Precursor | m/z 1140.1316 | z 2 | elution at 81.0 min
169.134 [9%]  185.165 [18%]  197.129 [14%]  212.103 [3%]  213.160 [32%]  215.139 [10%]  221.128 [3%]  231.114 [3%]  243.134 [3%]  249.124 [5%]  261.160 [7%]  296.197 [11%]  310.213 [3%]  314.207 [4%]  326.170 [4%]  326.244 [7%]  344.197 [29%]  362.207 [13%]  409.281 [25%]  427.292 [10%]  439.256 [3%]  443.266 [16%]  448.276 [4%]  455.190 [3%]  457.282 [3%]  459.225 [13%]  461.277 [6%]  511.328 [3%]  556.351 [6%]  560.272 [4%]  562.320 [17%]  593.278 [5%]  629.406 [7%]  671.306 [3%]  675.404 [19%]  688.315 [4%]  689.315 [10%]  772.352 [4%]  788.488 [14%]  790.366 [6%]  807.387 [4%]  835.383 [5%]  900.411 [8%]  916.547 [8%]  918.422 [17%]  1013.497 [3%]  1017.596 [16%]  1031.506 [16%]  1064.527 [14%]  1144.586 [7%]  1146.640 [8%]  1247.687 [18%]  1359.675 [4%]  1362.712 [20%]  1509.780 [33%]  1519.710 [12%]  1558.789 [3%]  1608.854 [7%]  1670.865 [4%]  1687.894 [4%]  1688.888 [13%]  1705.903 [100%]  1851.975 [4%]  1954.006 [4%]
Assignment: LVITFPVFDTETQIINTSIK, 99%
Elemental formula: C106H171N23O32
Share of listed intensity explained: 74%
Backbone bonds with an ion: 15 of 19
Observed mass: 2278.249 Da
Order not shown by the fragments: L1-V2, T17-K20
What each peak is: 448.276 -> y4; 562.320 -> y5; 675.404 -> y6; 788.488 -> y7; 916.547 -> y8; 1017.596 -> y9; 1146.640 -> y10; 1247.687 -> y11; 1362.712 -> y12; 1509.780 -> y13; 1608.854 -> y14; 1705.903 -> y15; 1954.006 -> y17; 213.160 -> b2; 326.244 -> b3; 427.292 -> b4; 1687.894 -> y15-H2O; 1688.888 -> y15-NH3; 409.281 -> b4-H2O; 556.351 -> b5-H2O; 185.165 -> a2; 169.134 -> internal PV-CO; 197.129 -> internal PV; 215.139 -> internal IT; 221.128 -> internal TF-CO; 231.114 -> internal TF-H2O; 249.124 -> internal TF; 296.197 -> internal VIT-H2O; 314.207 -> internal VIT; 344.197 -> internal FPV; 362.207 -> internal ITF; 459.225 -> internal PVFD; 461.277 -> internal VITF; 560.272 -> internal PVFDT; 689.315 -> internal PVFDTE

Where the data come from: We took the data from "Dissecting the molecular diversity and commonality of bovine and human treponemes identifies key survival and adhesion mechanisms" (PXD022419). The sample: organism: Treponema phagedenis; material: cell pellet. Digestion: trypsin. The instrument in this experiment was Q Exactive.